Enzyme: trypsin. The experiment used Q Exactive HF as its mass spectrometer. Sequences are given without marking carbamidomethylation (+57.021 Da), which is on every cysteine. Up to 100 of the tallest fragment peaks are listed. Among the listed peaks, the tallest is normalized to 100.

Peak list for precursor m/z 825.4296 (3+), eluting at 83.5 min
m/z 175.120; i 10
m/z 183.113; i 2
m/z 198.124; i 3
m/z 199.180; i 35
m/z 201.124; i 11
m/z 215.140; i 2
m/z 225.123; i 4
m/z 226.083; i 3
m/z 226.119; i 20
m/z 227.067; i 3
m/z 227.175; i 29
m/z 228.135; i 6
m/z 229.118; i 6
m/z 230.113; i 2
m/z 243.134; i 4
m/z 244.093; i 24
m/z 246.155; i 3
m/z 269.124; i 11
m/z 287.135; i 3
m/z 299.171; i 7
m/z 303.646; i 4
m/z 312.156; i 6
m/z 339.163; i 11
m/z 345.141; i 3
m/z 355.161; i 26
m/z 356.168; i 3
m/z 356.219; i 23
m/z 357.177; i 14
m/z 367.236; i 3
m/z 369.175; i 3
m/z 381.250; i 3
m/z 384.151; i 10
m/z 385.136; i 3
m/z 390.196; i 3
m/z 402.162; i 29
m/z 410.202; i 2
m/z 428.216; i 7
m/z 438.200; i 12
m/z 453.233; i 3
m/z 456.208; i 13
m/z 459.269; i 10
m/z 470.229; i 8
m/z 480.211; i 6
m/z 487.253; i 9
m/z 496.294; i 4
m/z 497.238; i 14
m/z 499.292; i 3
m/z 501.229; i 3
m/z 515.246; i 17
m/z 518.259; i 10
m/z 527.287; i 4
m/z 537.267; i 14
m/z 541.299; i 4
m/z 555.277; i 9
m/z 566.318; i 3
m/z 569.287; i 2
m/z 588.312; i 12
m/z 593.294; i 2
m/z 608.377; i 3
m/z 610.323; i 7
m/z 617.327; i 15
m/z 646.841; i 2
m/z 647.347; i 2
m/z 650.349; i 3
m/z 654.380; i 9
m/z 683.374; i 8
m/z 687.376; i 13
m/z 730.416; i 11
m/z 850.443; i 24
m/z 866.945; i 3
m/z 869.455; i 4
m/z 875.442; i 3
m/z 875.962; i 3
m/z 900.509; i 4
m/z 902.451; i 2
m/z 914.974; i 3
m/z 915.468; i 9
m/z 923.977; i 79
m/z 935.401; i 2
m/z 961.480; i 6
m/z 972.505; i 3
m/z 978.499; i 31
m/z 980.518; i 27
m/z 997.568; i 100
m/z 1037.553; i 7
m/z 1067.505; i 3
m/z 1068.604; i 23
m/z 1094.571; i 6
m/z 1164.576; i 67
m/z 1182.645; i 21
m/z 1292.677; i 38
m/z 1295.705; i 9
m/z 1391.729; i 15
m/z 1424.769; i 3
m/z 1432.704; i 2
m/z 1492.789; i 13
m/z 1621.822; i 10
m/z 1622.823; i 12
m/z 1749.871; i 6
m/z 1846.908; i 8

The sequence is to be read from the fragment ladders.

Neutral precursor mass: 2473.267 Da, from m/z 825.4296 at charge 3+.

Reading from the C-terminal end, the y series starts at water plus a proton (19.018):
y1 175.120: +156.102 = R
y2 246.155: +71.035 = A
y4 459.269: +213.114 = a gap, perhaps G + R, or N + V
y5 588.312: +129.043 = E
y6 687.376: +99.064 = V
y7 850.443: +163.067 = Y
y8 978.499: +128.056 = Q
y9 1164.576: +186.077 = W
y10 1292.677: +128.101 = K
y11 1391.729: +99.052 = V
y12 1492.789: +101.060 = T
y13 1621.822: +129.033 = E
y14 1749.871: +128.049 = Q
Remainder from the last y ion to MH+: 724.40 = an unresolved gap

Beginning at a proton (1.007), read the b ions from the N-terminus:
b 287.135: +286.128 = an unresolved gap
b 402.162: +115.027 = D
b 515.246: +113.084 = L/I

Across the two ladders, b 515.246 to the complement of y 1749.871: 210.16 = an unresolved gap

So far the sequence reads [gap 286.128]DL[gap 210.16]QETVKWQYVE[gap 213.114]AR, with masses in place of the unread parts. L is written for L/I.

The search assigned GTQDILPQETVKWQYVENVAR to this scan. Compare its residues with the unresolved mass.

The gap of 286.128 is GTQ, calculated 286.128.
The gap of 210.16 is LP, calculated 210.137.
The gap of 213.114 is NV, calculated 213.111.
The peptide's calculated mass is 2473.260 Da.

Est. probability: 99%
Peak identities: 175.12 y1+ | 183.11 int. TV-H2O | 198.12 int. PQ-CO | 201.12 int. TV | 226.12 int. PQ | 229.12 int. DI | 230.11 int. TQ | 244.09 int. QD | 246.16 y2+ | 269.12 b3-H2O+ | 287.14 b3+ | 345.14 int. TQD | 355.16 int. PQE | 357.18 int. QDI | 384.15 b4-H2O+ | 385.14 b4-NH3+ | 402.16 b4+ | 456.21 int. PQET | 459.27 y4+ | 487.25 a5+ | 497.24 b5-H2O+ | 515.25 b5+ | 555.28 int. PQETV | 588.31 y5+ | 610.32 b6-H2O+ | 646.84 y10++ | 647.35 b12-NH3++ | 683.37 int. PQETVK | 687.38 y6+ | 850.44 y7+ | 866.95 y14-NH3++ | 875.44 y14++ | 914.97 y15-H2O++ | 915.47 y15-NH3++ | 923.98 y15++ | 961.48 y8-NH3+ | 978.50 y8+ | 980.52 y16++ | 1094.57 y18++ | 1164.58 y9+ | 1292.68 y10+ | 1391.73 y11+ | 1492.79 y12+ | 1621.82 y13+ | 1622.82 y13+ iso1 | 1749.87 y14+
Probably mixed in: LLELNAPGIIVQNEK (2+, m/z 825.97): 227.18 b2+ | 356.22 b3+ | 390.20 y3+ | 518.26 y4+ | 617.33 y5+ | 654.38 b6+ | 900.51 y8+ | 997.57 y9+ | 1068.60 y10+ | 1182.65 y11+ | 1424.77 y13+